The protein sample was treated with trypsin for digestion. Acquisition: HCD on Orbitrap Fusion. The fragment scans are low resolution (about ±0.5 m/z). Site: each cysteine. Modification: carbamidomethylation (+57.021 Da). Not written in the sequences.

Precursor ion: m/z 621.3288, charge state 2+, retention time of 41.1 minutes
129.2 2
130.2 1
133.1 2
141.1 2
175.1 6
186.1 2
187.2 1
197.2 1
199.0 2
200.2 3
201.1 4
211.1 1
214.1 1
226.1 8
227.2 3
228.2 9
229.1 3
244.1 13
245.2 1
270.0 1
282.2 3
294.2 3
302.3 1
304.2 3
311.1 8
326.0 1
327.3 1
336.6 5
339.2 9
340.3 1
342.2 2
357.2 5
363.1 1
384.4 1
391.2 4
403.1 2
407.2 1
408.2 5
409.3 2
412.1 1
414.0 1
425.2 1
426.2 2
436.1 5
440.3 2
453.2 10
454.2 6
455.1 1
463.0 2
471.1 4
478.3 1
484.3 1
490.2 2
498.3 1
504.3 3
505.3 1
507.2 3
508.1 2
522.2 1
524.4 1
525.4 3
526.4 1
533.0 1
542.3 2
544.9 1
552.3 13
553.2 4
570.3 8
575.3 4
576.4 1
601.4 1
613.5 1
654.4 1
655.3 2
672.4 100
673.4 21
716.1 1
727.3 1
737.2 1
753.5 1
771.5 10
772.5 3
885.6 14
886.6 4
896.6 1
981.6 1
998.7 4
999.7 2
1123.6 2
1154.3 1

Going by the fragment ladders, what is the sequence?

For the precursor at m/z 621.3288 in charge state 2+, the neutral mass is 1240.643 Da.

y series, read from the C-terminus, starting from water plus a proton (19.018):
y1 175.1: +156.1 = R
y2 304.2: +129.1 = E
y4 504.3: +200.1 = perhaps A + E, or L/I + S, or T + V (order unknown)
y5 575.3: +71.0 = A
y6 672.4: +97.1 = P
y7 771.5: +99.1 = V
y8 885.6: +114.1 = N
y9 998.7: +113.1 = L/I
Remainder from the last y ion to MH+: 243.0 = perhaps D + K/Q, or E + N, or G + W, or R + S (order unknown)

Reading the b ions from the N-terminus, with a proton (1.007) as the start:
b2 244.1: +243.1 = perhaps D + K/Q, or E + N, or G + W, or R + S (order unknown)
b3 357.2: +113.1 = L/I
b4 471.1: +113.9 = N
b5 570.3: +99.2 = V

That gives [gap 243.1]LNVPA[gap 200.1]ER; these steps do not settle the rest. L stands for leucine or isoleucine, which have the same mass.

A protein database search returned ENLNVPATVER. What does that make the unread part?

243.1: EN, 243.086 by calculation
200.1: TV, 200.116 by calculation
Calculated mass 1240.641 Da; observed 1240.643 Da.

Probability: 99%
Marked peaks: y1 (175.1); b2-H2O (226.1); b2 (244.1); y2 (304.2); b3-H2O (339.2); b3 (357.2); b4-H2O (453.2); b4 (471.1); y4 (504.3); a5 (542.3); b5-H2O (552.3); b5 (570.3); y5 (575.3); y5 13C (576.4); y6-NH3 (655.3); y6 (672.4); y6 13C (673.4); y7 (771.5); y7 13C (772.5); y8 (885.6); y8 13C (886.6); y9 (998.7); y9 13C (999.7)